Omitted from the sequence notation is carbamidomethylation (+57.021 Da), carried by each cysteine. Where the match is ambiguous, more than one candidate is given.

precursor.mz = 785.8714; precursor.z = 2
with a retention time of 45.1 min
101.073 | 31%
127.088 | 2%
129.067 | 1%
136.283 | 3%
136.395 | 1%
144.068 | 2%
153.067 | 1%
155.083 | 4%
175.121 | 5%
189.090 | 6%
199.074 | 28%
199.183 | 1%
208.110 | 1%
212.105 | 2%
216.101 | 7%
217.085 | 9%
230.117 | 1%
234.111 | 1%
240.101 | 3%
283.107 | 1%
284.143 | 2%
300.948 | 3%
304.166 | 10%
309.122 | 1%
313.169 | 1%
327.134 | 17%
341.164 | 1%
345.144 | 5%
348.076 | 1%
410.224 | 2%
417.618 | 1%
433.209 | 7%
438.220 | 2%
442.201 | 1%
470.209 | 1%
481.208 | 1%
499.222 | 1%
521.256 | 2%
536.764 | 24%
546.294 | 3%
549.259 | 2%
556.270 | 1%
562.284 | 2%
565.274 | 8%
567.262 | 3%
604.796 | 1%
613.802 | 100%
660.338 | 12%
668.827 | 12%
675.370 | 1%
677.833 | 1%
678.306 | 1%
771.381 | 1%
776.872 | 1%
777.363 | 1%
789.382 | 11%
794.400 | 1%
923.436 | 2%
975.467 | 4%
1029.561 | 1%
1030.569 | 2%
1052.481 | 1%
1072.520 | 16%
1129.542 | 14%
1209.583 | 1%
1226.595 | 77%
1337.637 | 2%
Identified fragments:
mz,ion
175.12,y1
304.17,y2
433.21,y3
546.29,y4
660.34,y5
789.38,y6
975.47,y7
1072.52,y8
536.76,y8(2+)
1129.54,y9
565.27,y9(2+)
1226.60,y10
613.80,y10(2+)
677.83,y11(2+)
217.09,b2
345.14,b3
442.20,b4
499.22,b5
771.38,y6-H2O
556.27,y9-H2O(2+)
604.80,y10-H2O(2+)
1337.64,y11-NH3
668.83,y11-H2O(2+)
199.07,b2-H2O
327.13,b3-H2O
481.21,b5-H2O
189.09,a2
776.87,precursor-H2O(2+)
777.36,precursor-NH3(2+)
127.09,PG-CO internal
155.08,PG internal
212.11,TQ-H2O internal
230.12,TQ internal
284.14,PW internal
341.16,GPW internal
438.22,PGPW internal
470.21,GPWE internal
567.26,PGPWE internal
101.07,immonium Q
Possible identities: {"DTQPGPWENIEER": 0.99}
Precursor mass error: +14.2 ppm
Matched intensity: 89%
Bond coverage: 11 of 12
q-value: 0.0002
Protein's organism: Carnobacterium maltaromaticum

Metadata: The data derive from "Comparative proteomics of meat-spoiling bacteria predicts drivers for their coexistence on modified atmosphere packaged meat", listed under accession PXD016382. The sample: material: bacterial cells; medium: meat simulation medium; time: exponential growth phase. Enzymatic digestion was performed using trypsin. Tandem mass spectra were obtained on Q Exactive HF-X by means of HCD fragmentation.